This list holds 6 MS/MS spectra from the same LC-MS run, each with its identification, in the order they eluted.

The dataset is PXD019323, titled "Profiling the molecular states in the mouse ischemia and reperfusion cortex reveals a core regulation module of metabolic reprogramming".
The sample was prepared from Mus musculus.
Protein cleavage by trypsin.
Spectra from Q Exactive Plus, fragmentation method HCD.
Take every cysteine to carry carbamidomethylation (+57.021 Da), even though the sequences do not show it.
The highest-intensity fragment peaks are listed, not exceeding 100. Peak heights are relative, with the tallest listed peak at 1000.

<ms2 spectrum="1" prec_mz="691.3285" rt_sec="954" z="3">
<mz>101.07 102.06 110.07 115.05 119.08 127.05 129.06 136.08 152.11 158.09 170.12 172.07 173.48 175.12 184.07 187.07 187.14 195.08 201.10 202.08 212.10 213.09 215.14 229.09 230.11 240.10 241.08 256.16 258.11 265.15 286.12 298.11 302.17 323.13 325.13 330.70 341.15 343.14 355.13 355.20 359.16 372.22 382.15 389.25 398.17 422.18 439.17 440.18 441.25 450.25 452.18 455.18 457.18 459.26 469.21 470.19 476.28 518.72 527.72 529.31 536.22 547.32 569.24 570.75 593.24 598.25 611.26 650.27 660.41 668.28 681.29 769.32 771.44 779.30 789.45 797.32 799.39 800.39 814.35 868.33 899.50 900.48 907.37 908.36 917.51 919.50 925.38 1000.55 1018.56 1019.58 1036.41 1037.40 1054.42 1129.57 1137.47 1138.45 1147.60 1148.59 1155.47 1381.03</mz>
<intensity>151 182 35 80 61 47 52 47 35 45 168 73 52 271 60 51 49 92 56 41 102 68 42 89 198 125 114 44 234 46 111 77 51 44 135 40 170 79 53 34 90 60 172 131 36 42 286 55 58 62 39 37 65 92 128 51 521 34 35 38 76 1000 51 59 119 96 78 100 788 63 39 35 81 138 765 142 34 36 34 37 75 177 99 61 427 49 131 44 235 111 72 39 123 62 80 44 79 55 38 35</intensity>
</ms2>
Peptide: GGGGGGGGPGGEQETQELASK(hib)R 90%
Mods: hydroxyisobutyrylation on K21; Monoisotopic mass: 2070.9566 Da; Species: Mus musculus; Precursor neutral mass: 2070.964 Da; Residues the ladder does not order: P9-G10
Ion assignments:
imm Q 101.07
imm E 102.06
b2 115.05
y1-NH3 158.09
b3 172.07
y1 175.12
internal GE 187.07
a4 201.10
internal GGP 212.10
b4 229.09
internal TQ 230.11
internal EQ-H2O 240.10
internal EQ 258.11
b5 286.12
internal SK(hib) 302.17
b6-H2O 325.13
y5++ 330.70
internal PGGE 341.15
b6 343.14
internal QET 359.16
y2-NH3 372.22
b7-H2O 382.15
y2 389.25
b8-H2O 439.17
y7-H2O++ 450.25
b8 457.18
y7++ 459.26
internal PGGEQ 469.21
y3 476.28
y4-H2O 529.31
b9-H2O 536.22
y4 547.32
b10-H2O 593.24
internal PGGEQE 598.25
b10 611.26
b11-H2O 650.27
y5 660.41
b11 668.28
y6-H2O 771.44
b12-H2O 779.30
y6 789.45
b12 797.32
y14-H2O++ 799.39
y7-H2O 899.50
y7-NH3 900.48
b13-H2O 907.37
y7 917.51
b13 925.38
y8-H2O 1000.55
y8 1018.56
b14-H2O 1036.41
b14-NH3 1037.40
b14 1054.42
b15-H2O 1137.47
b15-NH3 1138.45
y9 1147.60
b15 1155.47

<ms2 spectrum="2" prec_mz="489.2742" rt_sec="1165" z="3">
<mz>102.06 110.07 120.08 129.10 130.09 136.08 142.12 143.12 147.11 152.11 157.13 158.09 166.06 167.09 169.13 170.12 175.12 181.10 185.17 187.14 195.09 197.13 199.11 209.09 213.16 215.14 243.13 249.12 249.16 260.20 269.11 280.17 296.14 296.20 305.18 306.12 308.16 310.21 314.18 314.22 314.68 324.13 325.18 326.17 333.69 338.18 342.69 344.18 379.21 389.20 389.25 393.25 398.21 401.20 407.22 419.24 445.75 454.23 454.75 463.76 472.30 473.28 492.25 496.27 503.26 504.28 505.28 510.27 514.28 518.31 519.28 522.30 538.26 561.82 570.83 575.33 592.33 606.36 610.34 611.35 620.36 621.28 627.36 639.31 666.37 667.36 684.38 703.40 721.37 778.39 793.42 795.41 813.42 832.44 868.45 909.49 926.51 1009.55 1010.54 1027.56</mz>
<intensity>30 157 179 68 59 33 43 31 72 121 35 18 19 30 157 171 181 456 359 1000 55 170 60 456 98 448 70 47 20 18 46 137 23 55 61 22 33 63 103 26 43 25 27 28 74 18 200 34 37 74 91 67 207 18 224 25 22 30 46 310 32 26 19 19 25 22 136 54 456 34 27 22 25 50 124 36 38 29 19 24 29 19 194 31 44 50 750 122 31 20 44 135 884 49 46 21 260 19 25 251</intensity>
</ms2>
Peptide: EPVITLEGHTK(hib)R 90%
Mods: hydroxyisobutyrylation on K11; Monoisotopic mass: 1464.7936 Da; Species: Mus musculus; Precursor neutral mass: 1464.801 Da; Residues the ladder does not order: E1-P2, H9-T10
Ion assignments:
a1 102.06
imm H 110.07
y1-NH3 158.09
internal GH-CO 167.09
internal PV-CO 169.13
y1 175.12
internal VI-CO 185.17
internal IT-CO 187.14
internal GH 195.09
internal PV 197.13
a2 199.11
b2-H2O 209.09
internal VI 213.16
internal IT 215.14
internal LE 243.13
internal GHT 296.14
y4-H2O++ 305.18
internal EGH-H2O 306.12
b3-H2O 308.16
internal PVI 310.21
internal EGH 324.13
b3 326.17
y5-H2O++ 333.69
y5++ 342.69
internal TLE 344.18
y2 389.25
y6-H2O++ 398.21
y6++ 407.22
y7-H2O++ 454.75
y7++ 463.76
y3-NH3 473.28
y8-H2O++ 505.28
internal GHTK(hib) 510.27
y8++ 514.28
b5-H2O 522.30
y9-H2O++ 561.82
y9++ 570.83
y10++ 620.36
y4 627.36
y5-H2O 666.37
y5-NH3 667.36
y5 684.38
y6-H2O 795.41
y6 813.42
y7-NH3 909.49
y7 926.51
y8-H2O 1009.55
y8-NH3 1010.54
y8 1027.56

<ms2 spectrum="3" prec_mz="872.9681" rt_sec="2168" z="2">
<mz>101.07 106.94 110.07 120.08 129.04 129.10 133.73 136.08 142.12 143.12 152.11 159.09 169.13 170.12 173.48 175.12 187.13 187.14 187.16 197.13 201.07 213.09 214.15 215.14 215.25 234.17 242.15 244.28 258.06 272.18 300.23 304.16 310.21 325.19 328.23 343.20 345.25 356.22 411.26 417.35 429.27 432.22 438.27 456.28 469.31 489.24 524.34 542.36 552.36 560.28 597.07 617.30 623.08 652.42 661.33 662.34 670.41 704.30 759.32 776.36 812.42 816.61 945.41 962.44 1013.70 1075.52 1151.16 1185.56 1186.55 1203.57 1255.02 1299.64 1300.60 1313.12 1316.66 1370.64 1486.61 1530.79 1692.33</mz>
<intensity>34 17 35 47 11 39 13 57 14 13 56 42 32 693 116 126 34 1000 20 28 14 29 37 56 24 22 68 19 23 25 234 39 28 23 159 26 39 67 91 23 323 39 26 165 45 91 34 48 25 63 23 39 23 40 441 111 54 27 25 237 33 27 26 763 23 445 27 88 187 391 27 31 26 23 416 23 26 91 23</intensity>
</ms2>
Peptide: TIK(hib)LQIWDTAGQER 90%
Mods: hydroxyisobutyrylation on K3; Monoisotopic mass: 1743.9155 Da; Precursor neutral mass: 1743.922 Da; Residues the ladder does not order: T1-I2
Ion assignments:
imm Q 101.07
imm W 159.09
y1 175.12
a2 187.14
b2-H2O 197.13
internal LQ-CO 214.15
b2 215.14
internal LQ 242.15
internal IK(hib)-CO 300.23
y2 304.16
internal IK(hib) 328.23
b3-H2O 411.26
b3 429.27
y3 432.22
internal K(hib)LQ 456.28
y4 489.24
b4-H2O 524.34
b4 542.36
y5 560.28
y6 661.33
b5 670.41
y7 776.36
y8-NH3 945.41
y8 962.44
y9 1075.52
y10-H2O 1185.56
y10-NH3 1186.55
y10 1203.57
y11-NH3 1299.64
y11 1316.66
y12 1530.79

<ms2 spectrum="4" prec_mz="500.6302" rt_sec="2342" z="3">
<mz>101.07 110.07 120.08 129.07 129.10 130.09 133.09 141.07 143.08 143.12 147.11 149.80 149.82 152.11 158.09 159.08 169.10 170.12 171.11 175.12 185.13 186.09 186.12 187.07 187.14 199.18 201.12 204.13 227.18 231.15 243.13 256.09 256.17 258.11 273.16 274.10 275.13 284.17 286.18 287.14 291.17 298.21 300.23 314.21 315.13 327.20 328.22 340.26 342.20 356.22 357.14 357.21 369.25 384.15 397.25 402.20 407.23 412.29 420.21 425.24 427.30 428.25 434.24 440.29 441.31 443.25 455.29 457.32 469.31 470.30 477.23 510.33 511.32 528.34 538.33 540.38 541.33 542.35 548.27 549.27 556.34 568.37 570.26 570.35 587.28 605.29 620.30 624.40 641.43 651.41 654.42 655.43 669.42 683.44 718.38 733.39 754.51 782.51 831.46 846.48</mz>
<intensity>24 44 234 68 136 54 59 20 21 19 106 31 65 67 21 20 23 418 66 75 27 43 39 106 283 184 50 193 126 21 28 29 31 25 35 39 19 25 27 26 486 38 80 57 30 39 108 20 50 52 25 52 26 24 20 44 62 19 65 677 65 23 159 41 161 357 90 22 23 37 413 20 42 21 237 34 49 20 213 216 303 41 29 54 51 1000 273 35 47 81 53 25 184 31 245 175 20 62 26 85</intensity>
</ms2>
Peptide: EVK(hib)LLLLGAGESGK 90%
Mods: hydroxyisobutyrylation on K3; Monoisotopic mass: 1498.8607 Da; Precursor neutral mass: 1498.869 Da; Residues the ladder does not order: E1-K3
Ion assignments:
internal GA-CO 101.07
internal GA 129.07
y1-H2O 129.10
y1-NH3 130.09
internal LG-CO 143.12
y1 147.11
internal GE-CO 159.08
internal LG 171.11
internal GAG 186.09
y2-H2O 186.12
internal GE 187.07
internal LL-CO 199.18
a2 201.12
y2 204.13
internal LL 227.18
internal GES-H2O 256.09
y3-H2O 273.16
internal GES 274.10
y3 291.17
internal K(hib)L-CO 300.23
internal VK(hib) 314.21
internal GAGE 315.13
internal K(hib)L 328.22
internal LLL 340.26
y4-H2O 402.20
y9-H2O++ 407.23
y4 420.21
b3-H2O 425.24
internal VK(hib)L 427.30
internal K(hib)LL 441.31
b3 443.25
y5 477.23
a4 528.34
b4-H2O 538.33
internal VK(hib)LL 540.38
y6 548.27
b4 556.34
y7-H2O 587.28
y7 605.29
a5 641.43
b5-H2O 651.41
b5 669.42
y8 718.38
a6 754.51
b6 782.51
y9 831.46

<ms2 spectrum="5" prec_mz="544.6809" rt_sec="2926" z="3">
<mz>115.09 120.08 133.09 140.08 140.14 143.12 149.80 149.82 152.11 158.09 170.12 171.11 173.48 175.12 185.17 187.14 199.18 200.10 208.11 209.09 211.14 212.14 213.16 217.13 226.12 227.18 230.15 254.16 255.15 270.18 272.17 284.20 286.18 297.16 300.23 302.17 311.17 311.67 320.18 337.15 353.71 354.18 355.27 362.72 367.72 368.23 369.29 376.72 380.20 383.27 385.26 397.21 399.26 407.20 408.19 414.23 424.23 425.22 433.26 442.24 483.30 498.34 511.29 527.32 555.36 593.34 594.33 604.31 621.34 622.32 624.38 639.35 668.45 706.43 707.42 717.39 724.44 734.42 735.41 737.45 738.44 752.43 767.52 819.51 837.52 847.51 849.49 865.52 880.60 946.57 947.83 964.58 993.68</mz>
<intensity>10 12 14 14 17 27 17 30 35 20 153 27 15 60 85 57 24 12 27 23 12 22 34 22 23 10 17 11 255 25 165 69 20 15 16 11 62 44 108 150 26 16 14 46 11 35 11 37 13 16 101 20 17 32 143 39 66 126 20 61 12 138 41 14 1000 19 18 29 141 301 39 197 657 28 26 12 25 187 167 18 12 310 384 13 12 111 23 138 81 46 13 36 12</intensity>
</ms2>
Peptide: QPQAK(hib)IIVLGLLPR 90%
Mods: hydroxyisobutyrylation on K5; Monoisotopic mass: 1631.0134 Da; Species: Mus musculus; Precursor neutral mass: 1631.021 Da; Residues the ladder does not order: Q1-P2
Ion assignments:
internal LG-CO 143.12
y1-NH3 158.09
internal LG 171.11
y1 175.12
internal IV-CO 185.17
internal II-CO 199.18
internal QA 200.10
b2-H2O 208.11
b2-NH3 209.09
internal LP 211.14
internal IV 213.16
b2 226.12
internal II 227.18
y2-H2O 254.16
y2-NH3 255.15
internal VLG 270.18
y2 272.17
internal LGL 284.20
internal AK(hib) 286.18
internal PQA 297.16
b5-H2O++ 311.17
b5-NH3++ 311.67
b5++ 320.18
b3-NH3 337.15
b3 354.18
b6-H2O++ 367.72
y3-NH3 368.23
b6++ 376.72
internal IVLG 383.27
y3 385.26
internal AK(hib)I 399.26
b4-H2O 407.20
b4-NH3 408.19
internal QAK(hib) 414.23
b4 425.22
b7++ 433.26
y4 498.34
internal PQAK(hib) 511.29
internal QAK(hib)I 527.32
y5 555.36
b5-H2O 621.34
b5-NH3 622.32
b5 639.35
y6 668.45
a6 724.44
b6-H2O 734.42
b6-NH3 735.41
internal PQAK(hib)II 737.45
b6 752.43
y7 767.52
a7 837.52
b7-H2O 847.51
b7 865.52
y8 880.60
b8-H2O 946.57
b8 964.58
y9 993.68

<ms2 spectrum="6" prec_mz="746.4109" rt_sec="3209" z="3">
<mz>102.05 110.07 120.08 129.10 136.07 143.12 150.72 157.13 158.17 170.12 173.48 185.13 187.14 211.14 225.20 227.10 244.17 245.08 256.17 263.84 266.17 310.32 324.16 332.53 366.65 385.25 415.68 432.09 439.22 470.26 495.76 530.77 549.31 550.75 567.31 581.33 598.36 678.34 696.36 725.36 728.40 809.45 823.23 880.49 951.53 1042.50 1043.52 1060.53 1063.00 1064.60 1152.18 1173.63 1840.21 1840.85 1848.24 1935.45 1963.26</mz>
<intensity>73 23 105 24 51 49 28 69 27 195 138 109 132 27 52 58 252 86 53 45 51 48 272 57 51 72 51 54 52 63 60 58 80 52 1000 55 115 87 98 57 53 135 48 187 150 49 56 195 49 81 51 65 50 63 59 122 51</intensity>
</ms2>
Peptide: GLK(hib)NVFDEAILAALEPPEPK 90%
Mods: hydroxyisobutyrylation on K3; Monoisotopic mass: 2236.1991 Da; Species: Mus musculus; Precursor neutral mass: 2236.211 Da; Residues the ladder does not order: G1-K3, N4-V5, F6-A9, P17-E18, P19-K20
Ion assignments:
imm E 102.05
imm F 120.08
y1-H2O 129.10
a2 143.12
internal AI-CO 157.13
internal AI 185.13
internal EP 227.10
y2 244.17
internal DE 245.08
internal LAA 256.17
internal EPP 324.16
b3 385.25
y4 470.26
b9++ 530.77
y5-H2O 549.31
y5 567.31
b5-NH3 581.33
b5 598.36
y6-H2O 678.34
y6 696.36
b6-NH3 728.40
y7 809.45
y8 880.49
y9 951.53
b9-NH3 1043.52
b9 1060.53
y10 1064.60
b10 1173.63